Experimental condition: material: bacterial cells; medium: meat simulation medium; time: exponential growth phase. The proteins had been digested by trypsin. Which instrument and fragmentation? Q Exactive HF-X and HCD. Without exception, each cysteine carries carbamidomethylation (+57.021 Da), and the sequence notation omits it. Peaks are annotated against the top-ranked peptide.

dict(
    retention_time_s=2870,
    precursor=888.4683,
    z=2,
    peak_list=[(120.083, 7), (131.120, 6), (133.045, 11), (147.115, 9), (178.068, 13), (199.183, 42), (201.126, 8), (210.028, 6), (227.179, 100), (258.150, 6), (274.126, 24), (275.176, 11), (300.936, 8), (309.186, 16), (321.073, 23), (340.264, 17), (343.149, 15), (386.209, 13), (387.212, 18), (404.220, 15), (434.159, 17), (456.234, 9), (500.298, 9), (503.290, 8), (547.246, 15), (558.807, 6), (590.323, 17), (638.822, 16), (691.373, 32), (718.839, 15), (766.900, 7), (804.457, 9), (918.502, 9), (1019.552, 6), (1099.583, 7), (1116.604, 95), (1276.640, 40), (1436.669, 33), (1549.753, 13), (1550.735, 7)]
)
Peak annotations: 147.115 y1, 275.176 y2, 404.220 y3, 503.290 y4, 590.323 y5, 691.373 y6, 804.457 y7, 918.502 y8, 1019.552 y9, 1116.604 y10, 558.807 y10²⁺, 1276.640 y11, 638.822 y11²⁺, 1436.669 y12, 718.839 y12²⁺, 1549.753 y13, 227.179 b2, 340.264 b3, 500.298 b4, 258.150 y2-NH3, 386.209 y3-H2O, 1099.583 y10-NH3, 199.183 a2, 274.126 internal IC, 321.073 internal CC, 387.212 internal LIC, 434.159 internal ICC, 547.246 internal LICC, 133.045 imm C(cam)
Shortlist:
  ILICCPTNITSVEQK - 0.99
Mods: only the fixed ones | Precursor error: +14.8 ppm | Explained intensity: 86% | Source protein: Cell shape-determining protein MreB (mbl, A0A1D2JY36) | Location: 97-111 | Species: Brochothrix thermosphacta | Neutral mass: 1774.922 Da | Order not fixed by the main ion series: none